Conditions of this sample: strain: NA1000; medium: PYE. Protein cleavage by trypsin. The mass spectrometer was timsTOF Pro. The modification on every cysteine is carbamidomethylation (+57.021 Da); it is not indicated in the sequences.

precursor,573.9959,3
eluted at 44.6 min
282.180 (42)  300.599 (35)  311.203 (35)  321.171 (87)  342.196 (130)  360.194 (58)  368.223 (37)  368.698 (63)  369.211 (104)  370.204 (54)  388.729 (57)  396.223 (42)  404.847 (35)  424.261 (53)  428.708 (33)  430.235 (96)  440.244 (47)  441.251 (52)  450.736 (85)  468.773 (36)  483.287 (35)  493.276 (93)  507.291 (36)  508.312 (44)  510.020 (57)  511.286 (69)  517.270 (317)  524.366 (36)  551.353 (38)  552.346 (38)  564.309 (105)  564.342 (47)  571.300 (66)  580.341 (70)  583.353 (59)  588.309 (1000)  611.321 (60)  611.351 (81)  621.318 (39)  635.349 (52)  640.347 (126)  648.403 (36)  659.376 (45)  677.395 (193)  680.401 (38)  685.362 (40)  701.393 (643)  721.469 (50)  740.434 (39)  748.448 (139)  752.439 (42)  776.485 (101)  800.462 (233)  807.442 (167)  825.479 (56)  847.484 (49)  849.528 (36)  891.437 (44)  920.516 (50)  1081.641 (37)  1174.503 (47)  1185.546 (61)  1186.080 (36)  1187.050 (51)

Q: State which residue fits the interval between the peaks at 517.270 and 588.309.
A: Gap: 71.039 | Match: alanine (A) | Residue mass: 71.037

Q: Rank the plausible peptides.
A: TAAPVAAGPALVLASASPR, 0.99

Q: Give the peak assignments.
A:
y(4)	430.235
y(5)	517.270
y(6)	588.309
y(7)	701.393
y(8)	800.462
y(11)	1081.641
b(5)	440.244
b(6)	511.286
b(10)	807.442
b(11)	920.516
y(7)-H2O++	342.196
b(6)-H2O	493.276
b(7)-H2O	564.309
internal PAL	282.180
internal PVAAG	396.223